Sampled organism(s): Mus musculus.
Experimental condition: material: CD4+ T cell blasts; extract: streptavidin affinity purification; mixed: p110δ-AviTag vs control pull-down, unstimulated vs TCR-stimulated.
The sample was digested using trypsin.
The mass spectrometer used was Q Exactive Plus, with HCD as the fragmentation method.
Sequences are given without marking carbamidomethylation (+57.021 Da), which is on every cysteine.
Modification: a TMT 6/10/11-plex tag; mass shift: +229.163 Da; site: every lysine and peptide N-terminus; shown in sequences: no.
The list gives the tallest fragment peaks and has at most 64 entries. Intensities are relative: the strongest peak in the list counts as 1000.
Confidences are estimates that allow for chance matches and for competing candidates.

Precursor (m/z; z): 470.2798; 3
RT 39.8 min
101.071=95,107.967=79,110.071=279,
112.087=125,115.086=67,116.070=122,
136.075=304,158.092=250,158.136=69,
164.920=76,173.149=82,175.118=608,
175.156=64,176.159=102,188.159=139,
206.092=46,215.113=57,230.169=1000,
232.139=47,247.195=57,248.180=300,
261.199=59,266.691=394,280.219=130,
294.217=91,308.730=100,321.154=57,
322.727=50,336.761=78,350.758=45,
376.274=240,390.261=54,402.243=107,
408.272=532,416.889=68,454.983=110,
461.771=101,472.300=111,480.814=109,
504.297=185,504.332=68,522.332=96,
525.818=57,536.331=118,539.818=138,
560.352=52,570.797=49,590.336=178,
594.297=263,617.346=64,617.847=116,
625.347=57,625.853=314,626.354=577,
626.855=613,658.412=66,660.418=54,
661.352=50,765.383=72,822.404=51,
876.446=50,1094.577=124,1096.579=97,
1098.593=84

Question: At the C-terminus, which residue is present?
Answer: R (arginine).

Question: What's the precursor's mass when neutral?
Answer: Take the m/z, subtract 1.00728, multiply what remains by 3, and you get 1407.818 Da.

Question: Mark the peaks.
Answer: 101.071 [immonium Q] | 112.087 [immonium R-17] | 136.075 [immonium Y] | 158.092 [y1-17] | 175.118 [y1] | 230.169 [whole tag] | 294.217 [b1^2] | 321.154 [y2-17] | 350.758 [b2^2] | 408.272 [b3^2] | 472.300 [b4^2] | 536.331 [b5^2] | 594.297 [y4] | 822.404 [y6]

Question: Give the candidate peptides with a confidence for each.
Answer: {"KLDQQYR": "99%"}

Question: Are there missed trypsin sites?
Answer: 1 skipped, after K1.

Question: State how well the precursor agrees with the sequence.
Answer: The m/z calculates to 470.2819, so the error is -4.6 ppm.

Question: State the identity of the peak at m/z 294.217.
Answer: m/z 294.217 = b1^2; the first residue (K), charge 2+.

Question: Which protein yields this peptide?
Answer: Sin3 histone deacetylase corepressor complex component SDS3 (Suds3, Q8BR65), residues 101 to 107.